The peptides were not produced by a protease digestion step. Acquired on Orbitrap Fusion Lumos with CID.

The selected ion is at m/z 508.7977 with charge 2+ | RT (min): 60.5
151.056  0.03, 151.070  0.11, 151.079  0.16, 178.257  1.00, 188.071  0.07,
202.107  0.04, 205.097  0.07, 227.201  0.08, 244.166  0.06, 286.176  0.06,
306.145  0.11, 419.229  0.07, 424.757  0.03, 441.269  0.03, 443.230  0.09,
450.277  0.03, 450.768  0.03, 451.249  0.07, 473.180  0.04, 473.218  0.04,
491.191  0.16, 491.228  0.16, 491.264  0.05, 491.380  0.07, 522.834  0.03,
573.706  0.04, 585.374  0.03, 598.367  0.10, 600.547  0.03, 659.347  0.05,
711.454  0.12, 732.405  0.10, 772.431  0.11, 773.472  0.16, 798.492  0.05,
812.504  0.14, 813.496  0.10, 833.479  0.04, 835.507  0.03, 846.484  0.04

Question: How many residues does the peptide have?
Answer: Number of residues: 9.

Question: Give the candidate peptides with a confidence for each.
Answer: AVSRLALTW (0.85); AERKLLTW (0.10)
More than one sequence is compatible with the scan.

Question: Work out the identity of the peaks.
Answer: 205.097 is y1, 306.145 is y2, 419.229 is y3, 846.484 is y7, 598.367 is b6, 711.454 is b7, 812.504 is b8